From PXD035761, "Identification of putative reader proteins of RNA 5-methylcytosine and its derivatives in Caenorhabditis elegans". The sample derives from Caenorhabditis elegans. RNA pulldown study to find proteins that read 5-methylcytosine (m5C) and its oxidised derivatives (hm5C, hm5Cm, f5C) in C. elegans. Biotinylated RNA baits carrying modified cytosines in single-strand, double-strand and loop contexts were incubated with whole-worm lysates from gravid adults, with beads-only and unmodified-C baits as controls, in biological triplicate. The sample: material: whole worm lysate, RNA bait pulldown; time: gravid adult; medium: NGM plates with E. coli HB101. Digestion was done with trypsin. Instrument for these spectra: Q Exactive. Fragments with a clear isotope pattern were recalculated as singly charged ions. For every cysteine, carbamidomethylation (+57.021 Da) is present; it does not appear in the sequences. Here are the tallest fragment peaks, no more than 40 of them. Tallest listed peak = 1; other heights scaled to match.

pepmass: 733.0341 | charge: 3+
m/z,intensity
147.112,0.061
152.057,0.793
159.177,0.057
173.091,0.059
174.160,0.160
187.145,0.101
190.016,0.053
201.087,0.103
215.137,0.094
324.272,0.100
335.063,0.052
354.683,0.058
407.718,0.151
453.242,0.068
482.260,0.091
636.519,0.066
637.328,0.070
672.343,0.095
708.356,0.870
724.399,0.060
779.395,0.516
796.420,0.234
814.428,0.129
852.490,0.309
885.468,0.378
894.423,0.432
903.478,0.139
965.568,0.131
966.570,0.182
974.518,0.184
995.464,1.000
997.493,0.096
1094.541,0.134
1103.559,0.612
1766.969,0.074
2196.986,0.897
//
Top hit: KETTVATTAAEVTDAPESTFK
Probability correct: 90%
Modified residues: none | Formula: C94H153N23O37 | Monoisotopic mass: 2196.0798 Da | Precursor mass error: +0.3 ppm | Intensity explained: 57% | Backbone bonds with an ion: 9 of 20 | Source protein: Uncharacterized protein C16C10.8 (C16C10.8, Q09464) | Protein's organism: Caenorhabditis elegans | Residues the ladder does not order: K1-A9, P16-E17, S18-F20
Annotated peaks:
* 147.112 = y1
* 173.091 = internal AT
* 201.087 = internal AE
* 354.683 = y6++
* 407.718 = b8-H2O++
* 482.260 = y4
* 708.356 = y6
* 779.395 = y7
* 814.428 = b8-H2O
* 885.468 = b9-H2O
* 894.423 = y8
* 903.478 = b9
* 974.518 = b10
* 995.464 = y9
* 1094.541 = y10
* 1103.559 = b11